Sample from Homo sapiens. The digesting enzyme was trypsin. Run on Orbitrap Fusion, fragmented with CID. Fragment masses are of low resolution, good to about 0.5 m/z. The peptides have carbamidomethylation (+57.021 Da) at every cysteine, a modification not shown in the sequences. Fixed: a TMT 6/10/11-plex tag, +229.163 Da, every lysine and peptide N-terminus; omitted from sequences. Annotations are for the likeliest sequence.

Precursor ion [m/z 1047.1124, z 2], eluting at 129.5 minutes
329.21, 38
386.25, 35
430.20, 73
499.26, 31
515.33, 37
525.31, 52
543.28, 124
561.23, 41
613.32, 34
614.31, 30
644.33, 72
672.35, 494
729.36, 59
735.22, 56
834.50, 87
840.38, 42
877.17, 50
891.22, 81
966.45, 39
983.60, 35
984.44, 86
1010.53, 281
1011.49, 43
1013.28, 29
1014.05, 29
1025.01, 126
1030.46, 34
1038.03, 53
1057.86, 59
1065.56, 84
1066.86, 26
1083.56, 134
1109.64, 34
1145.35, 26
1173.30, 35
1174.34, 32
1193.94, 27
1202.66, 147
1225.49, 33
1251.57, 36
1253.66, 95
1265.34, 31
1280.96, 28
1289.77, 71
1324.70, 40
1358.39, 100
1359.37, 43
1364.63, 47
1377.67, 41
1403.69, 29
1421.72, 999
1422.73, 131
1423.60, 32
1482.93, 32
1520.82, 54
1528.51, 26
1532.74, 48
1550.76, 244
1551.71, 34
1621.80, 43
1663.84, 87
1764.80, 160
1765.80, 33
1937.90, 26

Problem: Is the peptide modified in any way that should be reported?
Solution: No, none.

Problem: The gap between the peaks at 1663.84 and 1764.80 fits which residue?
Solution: A residue mass of 101.05, that of threonine (T), matches the observed gap of 100.96.

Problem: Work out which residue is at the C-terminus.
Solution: Arginine [R].

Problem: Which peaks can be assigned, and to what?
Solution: 1421.72 y15, 672.35 y6 or b4, 1010.53 y10, 1550.76 y16, 1764.80 y18, 1083.56 b9, 1422.73 y15 isotope, 543.28 b3, 1253.66 y13, 1663.84 y17, 984.44 b8, 1065.56 b9-H2O, 430.20 b2, 644.33 a4, 729.36 y7, 1520.82 b14, 1038.03 precursor-H2O 2+, 525.31 b3-H2O, 1532.74 y16-H2O, 1364.63 b12, 1621.80 b15, 1011.49 y10 isotope, 840.38 b6, 1324.70 y14, 966.45 b8-H2O, 329.21 b1, 515.33 a3, 1251.57 b11, 1551.71 y16 isotope, 1109.64 y11, 1765.80 y18 isotope

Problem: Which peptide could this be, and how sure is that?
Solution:
* VTIEPAGSVPALGVTPTVR | 99%

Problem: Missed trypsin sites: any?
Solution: Zero.